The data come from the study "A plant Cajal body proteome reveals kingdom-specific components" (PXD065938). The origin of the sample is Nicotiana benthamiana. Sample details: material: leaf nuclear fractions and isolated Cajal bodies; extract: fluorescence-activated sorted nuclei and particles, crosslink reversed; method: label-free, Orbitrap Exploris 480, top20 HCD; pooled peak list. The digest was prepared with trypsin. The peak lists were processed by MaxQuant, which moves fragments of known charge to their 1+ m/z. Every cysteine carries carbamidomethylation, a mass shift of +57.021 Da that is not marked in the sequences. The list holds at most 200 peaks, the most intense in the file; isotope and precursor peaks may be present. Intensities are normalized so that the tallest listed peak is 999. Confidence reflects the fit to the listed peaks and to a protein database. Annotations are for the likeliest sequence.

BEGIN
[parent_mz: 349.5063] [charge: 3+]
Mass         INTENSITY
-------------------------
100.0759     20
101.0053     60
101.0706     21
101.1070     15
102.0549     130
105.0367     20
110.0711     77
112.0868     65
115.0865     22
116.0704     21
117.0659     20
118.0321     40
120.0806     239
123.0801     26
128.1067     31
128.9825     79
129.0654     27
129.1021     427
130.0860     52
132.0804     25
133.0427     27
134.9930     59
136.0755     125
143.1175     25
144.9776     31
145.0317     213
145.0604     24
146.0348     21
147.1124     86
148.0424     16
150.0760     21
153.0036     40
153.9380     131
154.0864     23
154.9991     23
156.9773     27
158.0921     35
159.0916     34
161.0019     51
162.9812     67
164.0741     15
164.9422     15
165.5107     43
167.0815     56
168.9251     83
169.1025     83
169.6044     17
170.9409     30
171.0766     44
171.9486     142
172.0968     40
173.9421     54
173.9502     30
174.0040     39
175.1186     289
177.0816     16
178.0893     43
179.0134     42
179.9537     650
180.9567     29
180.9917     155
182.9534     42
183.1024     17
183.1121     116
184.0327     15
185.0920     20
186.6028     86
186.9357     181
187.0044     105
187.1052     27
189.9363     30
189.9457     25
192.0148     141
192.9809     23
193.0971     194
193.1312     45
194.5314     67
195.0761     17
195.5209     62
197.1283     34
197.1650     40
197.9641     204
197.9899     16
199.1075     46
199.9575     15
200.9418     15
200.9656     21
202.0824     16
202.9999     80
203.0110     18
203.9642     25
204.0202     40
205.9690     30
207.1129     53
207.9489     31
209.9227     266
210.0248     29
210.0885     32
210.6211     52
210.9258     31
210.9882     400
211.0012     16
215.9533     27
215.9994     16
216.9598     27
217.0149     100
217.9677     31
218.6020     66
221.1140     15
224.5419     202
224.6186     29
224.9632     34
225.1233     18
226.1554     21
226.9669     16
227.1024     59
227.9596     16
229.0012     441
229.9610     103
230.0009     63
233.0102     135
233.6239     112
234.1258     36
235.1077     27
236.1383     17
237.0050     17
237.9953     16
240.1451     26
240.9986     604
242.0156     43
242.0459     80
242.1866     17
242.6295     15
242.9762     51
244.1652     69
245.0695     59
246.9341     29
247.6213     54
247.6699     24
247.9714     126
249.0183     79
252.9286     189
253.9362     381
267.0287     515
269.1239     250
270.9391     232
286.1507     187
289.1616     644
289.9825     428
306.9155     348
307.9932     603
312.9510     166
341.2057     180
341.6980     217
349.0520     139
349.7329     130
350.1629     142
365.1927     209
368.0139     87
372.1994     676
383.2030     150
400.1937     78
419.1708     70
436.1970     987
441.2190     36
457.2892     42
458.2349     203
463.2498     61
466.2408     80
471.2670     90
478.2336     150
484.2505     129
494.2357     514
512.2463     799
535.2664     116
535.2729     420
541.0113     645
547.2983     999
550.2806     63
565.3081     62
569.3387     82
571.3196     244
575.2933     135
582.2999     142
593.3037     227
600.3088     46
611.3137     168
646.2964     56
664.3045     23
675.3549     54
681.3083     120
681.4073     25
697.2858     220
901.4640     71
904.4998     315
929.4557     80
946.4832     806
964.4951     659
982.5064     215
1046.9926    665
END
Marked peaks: 175.12 y1, 289.16 y2, 436.20 y3, 218.60 y3++, 535.27 y4, 664.30 y5, 286.15 b2, 383.20 b3, 512.25 b4, 611.31 b5, 158.09 y1-NH3, 372.20 y3-CH4SO, 419.17 y3-NH3, 186.60 y3-CH4SO++, 210.09 y3-NH3++, 471.27 y4-CH4SO, 600.31 y5-CH4SO, 646.30 y5-H2O, 269.12 b2-NH3, 365.19 b3-H2O, 183.10 b3-H2O++, 494.24 b4-H2O, 247.62 b4-H2O++, 593.30 b5-H2O, 102.05 a1, 484.25 a4, 112.09 Imm-R-NH3, 187.11 y3-CH4SO++ 13C
Top hit: ERPEVM[Oxidation]NR [near certain]
PTMs: oxidation on M6; Error: -0.4 ppm; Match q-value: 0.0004; Neutral mass: 1045.497 Da; Order taken from the database: E1-R2